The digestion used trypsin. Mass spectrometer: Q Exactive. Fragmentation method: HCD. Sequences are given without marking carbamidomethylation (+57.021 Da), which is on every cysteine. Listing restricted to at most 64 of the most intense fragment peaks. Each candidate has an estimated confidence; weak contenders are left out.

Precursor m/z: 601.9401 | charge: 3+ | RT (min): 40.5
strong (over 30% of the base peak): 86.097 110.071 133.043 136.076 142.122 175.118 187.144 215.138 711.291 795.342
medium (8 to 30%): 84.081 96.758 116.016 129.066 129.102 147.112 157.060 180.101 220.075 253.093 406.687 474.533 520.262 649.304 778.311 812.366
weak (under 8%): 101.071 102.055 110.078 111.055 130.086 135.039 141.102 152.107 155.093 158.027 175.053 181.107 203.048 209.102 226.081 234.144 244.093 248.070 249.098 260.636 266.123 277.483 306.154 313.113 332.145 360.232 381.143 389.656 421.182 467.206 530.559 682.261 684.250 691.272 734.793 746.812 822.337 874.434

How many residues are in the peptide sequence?
The peptide is 15 residues long.

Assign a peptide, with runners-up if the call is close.
ITPAHDQNDYECGKR
Probability: 99%

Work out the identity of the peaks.
86.097: imm L/I | 110.071: imm H | 187.144: a(2)+ | 795.342: y(13)++ | 133.043: imm C(cam) | 136.076: imm Y | 711.291: y(11)++ | 175.118: y(1)+ | 215.138: b(2)+ | 84.081: imm K-NH3 | 520.262: y(4)+ | 649.304: y(5)+ | 406.687: y(6)++ | 812.366: y(6)+ | 253.093: int(HD) | 101.071: imm Q | 209.102: int(AH) | 102.055: imm E | 421.182: int(PAHD) | 306.154: int(PAH) | 530.559: y(13)+++ | 746.812: y(12)++ | 360.232: y(3)+ | 244.093: int(DQ) | 181.107: int(AH-CO) | 260.636: y(4)++